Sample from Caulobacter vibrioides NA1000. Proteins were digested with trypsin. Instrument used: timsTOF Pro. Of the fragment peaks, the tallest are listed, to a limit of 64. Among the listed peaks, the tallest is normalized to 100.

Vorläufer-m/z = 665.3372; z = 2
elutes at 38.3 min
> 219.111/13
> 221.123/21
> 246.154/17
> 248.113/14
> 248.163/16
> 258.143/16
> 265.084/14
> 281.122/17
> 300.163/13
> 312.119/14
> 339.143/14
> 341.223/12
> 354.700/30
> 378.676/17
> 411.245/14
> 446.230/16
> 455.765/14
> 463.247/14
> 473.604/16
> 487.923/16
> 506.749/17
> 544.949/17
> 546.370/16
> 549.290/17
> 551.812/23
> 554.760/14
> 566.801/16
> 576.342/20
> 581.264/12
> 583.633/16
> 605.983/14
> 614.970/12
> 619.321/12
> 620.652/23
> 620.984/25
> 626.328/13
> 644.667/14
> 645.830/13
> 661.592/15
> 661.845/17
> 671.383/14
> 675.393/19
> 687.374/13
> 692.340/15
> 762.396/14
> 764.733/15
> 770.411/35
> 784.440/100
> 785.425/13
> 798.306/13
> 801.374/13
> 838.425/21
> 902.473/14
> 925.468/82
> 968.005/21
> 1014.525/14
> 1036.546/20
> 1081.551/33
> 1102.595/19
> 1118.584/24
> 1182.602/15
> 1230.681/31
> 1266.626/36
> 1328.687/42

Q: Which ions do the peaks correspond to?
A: y2 = 248.163 | y4 = 463.247 | y5 = 576.342 | y7 = 838.425 | y8 = 925.468 | y10 = 1081.551 | y4-NH3 = 446.230

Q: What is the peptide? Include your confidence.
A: TFGVSFDLSQTK (prob. 99%)